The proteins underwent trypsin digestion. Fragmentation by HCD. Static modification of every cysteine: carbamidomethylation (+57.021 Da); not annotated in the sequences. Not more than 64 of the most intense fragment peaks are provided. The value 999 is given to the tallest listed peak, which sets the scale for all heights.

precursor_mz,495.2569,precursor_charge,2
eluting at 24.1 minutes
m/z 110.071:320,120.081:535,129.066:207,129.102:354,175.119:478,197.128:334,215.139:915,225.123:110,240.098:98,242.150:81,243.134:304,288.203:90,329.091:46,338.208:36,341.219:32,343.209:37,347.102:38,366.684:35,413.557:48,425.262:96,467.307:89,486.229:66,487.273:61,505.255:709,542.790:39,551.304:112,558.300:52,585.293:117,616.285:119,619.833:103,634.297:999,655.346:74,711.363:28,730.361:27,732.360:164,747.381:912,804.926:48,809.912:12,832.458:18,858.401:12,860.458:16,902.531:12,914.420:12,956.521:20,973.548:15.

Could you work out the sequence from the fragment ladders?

The precursor is at m/z 495.2569, its charge is 2+, and its neutral mass is 988.499 Da.

The y ladder begins at 19.018 (water plus a proton) and is read from the C-terminus:
y1 175.119: +156.101 = R
y2 288.203: +113.084 = L/I
y4 505.255: +217.052 = possibly C(+57.02) + G
y5 634.297: +129.042 = E
y6 747.381: +113.084 = L/I
y7 860.458: +113.077 = L/I
From the end of the y ladder to the whole peptide (MH+): 129.05 = E

From these steps alone: ELLE[217.052 Da]LR. L is written for L/I.

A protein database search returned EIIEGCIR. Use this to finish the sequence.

Gap 217.052 -> GC(+57.02) (217.052)
The whole peptide comes to 988.501 Da, against 988.499 measured.

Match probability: 99%
Explained peaks: 175.12 = y1, 215.14 = a2, 225.12 = b2-H2O, 243.13 = b2, 288.20 = y2, 329.09 = int. EGC-H2O, 338.21 = b3-H2O, 347.10 = int. EGC, 505.26 = y4, 616.29 = y5-H2O, 634.30 = y5, 730.36 = y6-NH3, 747.38 = y6, 860.46 = y7